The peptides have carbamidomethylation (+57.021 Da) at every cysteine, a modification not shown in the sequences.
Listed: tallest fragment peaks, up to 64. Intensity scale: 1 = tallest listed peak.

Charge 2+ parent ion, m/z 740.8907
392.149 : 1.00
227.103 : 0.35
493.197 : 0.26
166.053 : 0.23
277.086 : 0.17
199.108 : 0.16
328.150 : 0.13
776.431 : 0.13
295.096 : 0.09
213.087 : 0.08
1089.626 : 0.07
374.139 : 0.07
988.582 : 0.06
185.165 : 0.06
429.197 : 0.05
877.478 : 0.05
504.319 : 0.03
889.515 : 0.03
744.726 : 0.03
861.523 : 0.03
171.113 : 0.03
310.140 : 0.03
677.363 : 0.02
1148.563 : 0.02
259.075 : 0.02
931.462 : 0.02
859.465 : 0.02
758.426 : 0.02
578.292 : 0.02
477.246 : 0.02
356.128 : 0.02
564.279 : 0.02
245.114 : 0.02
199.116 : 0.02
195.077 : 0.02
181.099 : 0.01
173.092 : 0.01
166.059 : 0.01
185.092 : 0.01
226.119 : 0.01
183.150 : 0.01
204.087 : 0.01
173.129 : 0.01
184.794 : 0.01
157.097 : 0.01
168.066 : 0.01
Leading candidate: IVKYNASLVTPEM(+15.99)
Estimated confidence: firm, 99%
PTMs: oxidation on M13
Elemental formula: C66H109N15O21S
Theoretical neutral mass: 1479.7643 Da
Precursor error: +1.7 ppm
Matched intensity: 85%
Cleavages seen: 7 of 12
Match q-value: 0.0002
Protein match: Copper-transporting ATPase 1 (Atp7a, Q64430)
Organism: Mus musculus
Neutral mass: 1479.767 Da
Fragment matches:
392.149 : 1.00 (y3)
227.103 : 0.35 (internal PE)
493.197 : 0.26 (y4)
166.053 : 0.23 (y1)
277.086 : 0.17 (y2-H2O)
199.108 : 0.16 (internal TP)
328.150 : 0.13 (y3-CH4SO)
776.431 : 0.13 (b7)
295.096 : 0.09 (y2)
213.087 : 0.08 (unknown)
1089.626 : 0.07 (b10)
374.139 : 0.07 (y3-H2O)
988.582 : 0.06 (b9)
185.165 : 0.06 (a2)
429.197 : 0.05 (y4-CH4SO)
877.478 : 0.05 (unknown)
504.319 : 0.03 (b4)
889.515 : 0.03 (b8)
744.726 : 0.03 (unknown)
861.523 : 0.03 (a8)
171.113 : 0.03 (internal TP-CO)
310.140 : 0.03 (unknown)
677.363 : 0.02 (unknown)
1148.563 : 0.02 (unknown)
259.075 : 0.02 (unknown)
931.462 : 0.02 (unknown)
859.465 : 0.02 (unknown)
758.426 : 0.02 (b7-H2O)
578.292 : 0.02 (unknown)
477.246 : 0.02 (internal KYNA)
356.128 : 0.02 (unknown)
564.279 : 0.02 (unknown)
245.114 : 0.02 (unknown)
199.116 : 0.02 (unknown)
195.077 : 0.02 (unknown)
181.099 : 0.01 (internal TP-H2O)
173.092 : 0.01 (unknown)
166.059 : 0.01 (unknown)
185.092 : 0.01 (unknown)
226.119 : 0.01 (unknown)
183.150 : 0.01 (unknown)
204.087 : 0.01 (unknown)
173.129 : 0.01 (unknown)
184.794 : 0.01 (unknown)
157.097 : 0.01 (unknown)
168.066 : 0.01 (unknown)

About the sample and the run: Take into account that no protease digestion was applied to these peptides. Note that the instrument was Q Exactive.